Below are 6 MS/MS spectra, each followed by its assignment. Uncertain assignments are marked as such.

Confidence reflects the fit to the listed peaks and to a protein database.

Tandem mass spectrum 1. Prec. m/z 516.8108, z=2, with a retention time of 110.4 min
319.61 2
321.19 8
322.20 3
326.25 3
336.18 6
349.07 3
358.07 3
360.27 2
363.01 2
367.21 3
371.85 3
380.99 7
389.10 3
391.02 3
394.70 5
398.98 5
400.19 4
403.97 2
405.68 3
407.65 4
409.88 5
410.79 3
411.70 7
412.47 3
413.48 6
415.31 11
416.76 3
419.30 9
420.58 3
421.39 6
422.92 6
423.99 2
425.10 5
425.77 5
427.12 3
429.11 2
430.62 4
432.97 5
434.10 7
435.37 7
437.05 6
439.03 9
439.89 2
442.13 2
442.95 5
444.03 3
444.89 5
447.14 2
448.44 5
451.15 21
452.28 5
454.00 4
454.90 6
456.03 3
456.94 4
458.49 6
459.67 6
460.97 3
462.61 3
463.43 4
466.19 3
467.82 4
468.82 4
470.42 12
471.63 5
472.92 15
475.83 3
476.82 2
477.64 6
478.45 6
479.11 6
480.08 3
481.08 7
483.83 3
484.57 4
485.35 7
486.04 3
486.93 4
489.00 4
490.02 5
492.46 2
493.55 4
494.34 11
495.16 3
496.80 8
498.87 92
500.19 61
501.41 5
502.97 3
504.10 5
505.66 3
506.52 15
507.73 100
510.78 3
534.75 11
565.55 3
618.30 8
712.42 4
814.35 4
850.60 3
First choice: not identified

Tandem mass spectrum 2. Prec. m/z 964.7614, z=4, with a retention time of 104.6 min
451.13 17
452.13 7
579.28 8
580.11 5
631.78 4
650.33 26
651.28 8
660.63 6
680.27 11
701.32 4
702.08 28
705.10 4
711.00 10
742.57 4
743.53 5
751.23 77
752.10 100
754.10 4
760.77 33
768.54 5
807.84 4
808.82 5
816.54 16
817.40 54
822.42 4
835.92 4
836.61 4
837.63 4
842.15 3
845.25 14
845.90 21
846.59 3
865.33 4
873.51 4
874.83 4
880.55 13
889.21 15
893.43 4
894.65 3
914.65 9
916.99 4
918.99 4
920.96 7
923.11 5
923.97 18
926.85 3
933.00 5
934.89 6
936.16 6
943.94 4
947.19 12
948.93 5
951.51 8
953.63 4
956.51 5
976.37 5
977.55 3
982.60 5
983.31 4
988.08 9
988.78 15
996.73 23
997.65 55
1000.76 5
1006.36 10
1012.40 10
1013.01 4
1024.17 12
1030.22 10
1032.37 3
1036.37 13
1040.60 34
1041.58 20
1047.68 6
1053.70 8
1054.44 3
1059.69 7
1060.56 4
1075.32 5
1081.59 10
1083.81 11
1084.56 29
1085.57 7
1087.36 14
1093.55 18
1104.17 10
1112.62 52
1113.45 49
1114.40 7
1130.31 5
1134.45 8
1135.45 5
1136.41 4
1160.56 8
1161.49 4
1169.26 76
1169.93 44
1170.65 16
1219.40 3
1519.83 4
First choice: [TMTpro]-M[Oxidation]VVPTQSAQGTVIGSSPQMSGMAALAAAAAATQK[TMTpro]
Conf.: 99%
Calculated monoisotopic mass: 3855.0190 Da
Explained intensity: 31%
Protein: Host cell factor 1 (HCFC1, P51610)
Fragment ions: 451.13 = y(1)+, 579.28 = y(2)+, 680.27 = y(3)+, 751.23 = y(4)+, 822.42 = y(5)+, 893.43 = y(6)+, 996.73 = y(18)++, 1040.60 = y(19)++, 1084.56 = y(20)++, 1112.62 = y(21)++, 1169.26 = y(22)++, 650.33 = b(3)+, 976.37 = b(6)+, 1134.45 = b(8)+, 1519.83 = b(12)+, 988.08 = y(18)-H2O++, 651.28 = b(3)+ iso1, 977.55 = b(6)+ iso1, 1135.45 = b(8)+ iso1

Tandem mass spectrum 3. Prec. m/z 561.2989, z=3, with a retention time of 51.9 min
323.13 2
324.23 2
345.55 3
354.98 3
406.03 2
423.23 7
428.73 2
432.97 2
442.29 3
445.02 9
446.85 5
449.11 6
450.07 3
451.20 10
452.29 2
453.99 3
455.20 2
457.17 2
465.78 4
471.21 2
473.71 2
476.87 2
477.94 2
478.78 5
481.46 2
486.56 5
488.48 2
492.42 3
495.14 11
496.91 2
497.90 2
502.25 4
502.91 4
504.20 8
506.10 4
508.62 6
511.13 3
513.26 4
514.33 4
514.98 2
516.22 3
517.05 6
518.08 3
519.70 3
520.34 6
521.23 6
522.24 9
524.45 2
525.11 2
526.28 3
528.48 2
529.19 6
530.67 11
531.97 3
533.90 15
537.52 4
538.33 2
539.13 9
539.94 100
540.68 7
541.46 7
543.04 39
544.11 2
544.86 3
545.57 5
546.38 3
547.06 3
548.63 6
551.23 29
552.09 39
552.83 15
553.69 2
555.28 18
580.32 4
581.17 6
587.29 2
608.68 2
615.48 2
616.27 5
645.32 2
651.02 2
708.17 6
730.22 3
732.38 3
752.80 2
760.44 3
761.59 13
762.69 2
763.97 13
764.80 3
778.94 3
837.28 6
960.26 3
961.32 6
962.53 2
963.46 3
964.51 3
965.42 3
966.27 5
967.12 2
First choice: [TMTpro]-M[Oxidation]EQQHQEK[TMTpro]
Conf.: 45%
Competing matches: something else 55%
Fragment ions: 451.20 = y(1)+, 580.32 = y(2)+, 551.23 = y(6)++, 552.09 = b(6)++, 543.04 = b(6)-H2O++ or y(6)-NH3++, 555.28 = precursor-H2O+++

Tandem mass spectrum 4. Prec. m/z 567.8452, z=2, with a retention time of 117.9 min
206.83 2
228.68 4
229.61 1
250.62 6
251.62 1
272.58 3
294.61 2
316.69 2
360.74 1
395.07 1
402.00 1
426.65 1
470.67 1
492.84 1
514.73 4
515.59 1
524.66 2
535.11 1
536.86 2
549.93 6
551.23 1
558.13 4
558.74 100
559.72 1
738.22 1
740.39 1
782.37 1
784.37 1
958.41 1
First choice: no confident match

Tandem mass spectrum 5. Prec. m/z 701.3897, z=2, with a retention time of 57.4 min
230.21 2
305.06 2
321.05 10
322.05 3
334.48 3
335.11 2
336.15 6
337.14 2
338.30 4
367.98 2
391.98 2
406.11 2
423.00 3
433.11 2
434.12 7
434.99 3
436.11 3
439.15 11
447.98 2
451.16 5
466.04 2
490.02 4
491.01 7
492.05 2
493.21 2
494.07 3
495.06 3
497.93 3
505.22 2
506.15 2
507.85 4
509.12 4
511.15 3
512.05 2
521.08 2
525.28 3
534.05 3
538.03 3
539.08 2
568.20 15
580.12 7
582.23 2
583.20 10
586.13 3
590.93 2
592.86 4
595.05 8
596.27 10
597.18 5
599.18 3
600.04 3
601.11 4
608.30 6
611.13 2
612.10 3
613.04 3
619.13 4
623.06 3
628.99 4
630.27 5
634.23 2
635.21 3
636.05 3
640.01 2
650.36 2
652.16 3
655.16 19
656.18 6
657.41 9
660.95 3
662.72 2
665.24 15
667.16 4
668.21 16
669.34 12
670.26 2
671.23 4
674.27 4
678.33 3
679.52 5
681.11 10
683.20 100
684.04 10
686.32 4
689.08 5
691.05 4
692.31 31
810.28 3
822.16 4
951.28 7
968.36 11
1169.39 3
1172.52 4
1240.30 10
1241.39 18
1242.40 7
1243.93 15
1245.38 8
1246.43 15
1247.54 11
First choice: none found

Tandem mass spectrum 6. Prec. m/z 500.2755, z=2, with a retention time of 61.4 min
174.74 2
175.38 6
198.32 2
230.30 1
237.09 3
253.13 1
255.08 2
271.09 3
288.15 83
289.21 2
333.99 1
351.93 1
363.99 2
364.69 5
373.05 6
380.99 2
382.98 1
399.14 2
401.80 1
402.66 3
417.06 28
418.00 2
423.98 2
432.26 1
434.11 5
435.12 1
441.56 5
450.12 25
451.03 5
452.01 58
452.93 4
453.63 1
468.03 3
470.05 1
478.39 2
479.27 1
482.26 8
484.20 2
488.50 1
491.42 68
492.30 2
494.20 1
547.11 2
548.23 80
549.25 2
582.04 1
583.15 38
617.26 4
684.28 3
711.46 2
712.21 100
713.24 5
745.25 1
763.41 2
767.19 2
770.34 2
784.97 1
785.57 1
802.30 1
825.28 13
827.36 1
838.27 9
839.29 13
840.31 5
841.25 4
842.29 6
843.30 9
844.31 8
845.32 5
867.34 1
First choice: not identified

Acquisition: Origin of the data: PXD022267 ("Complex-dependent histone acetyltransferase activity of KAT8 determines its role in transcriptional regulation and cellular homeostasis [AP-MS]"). Taxonomy: Homo sapiens. The sample: strain: THP-1; material: cells, anti-FLAG immunoprecipitate; treatment: anti-FLAG pull-down; mixed bait: parental, FLAG-KANSL2, FLAG-KANSL3, FLAG-KAT8. The digesting enzyme was trypsin. Acquisition: CID on Orbitrap Fusion Lumos. MS2 resolution: low (0.5 m/z tolerance).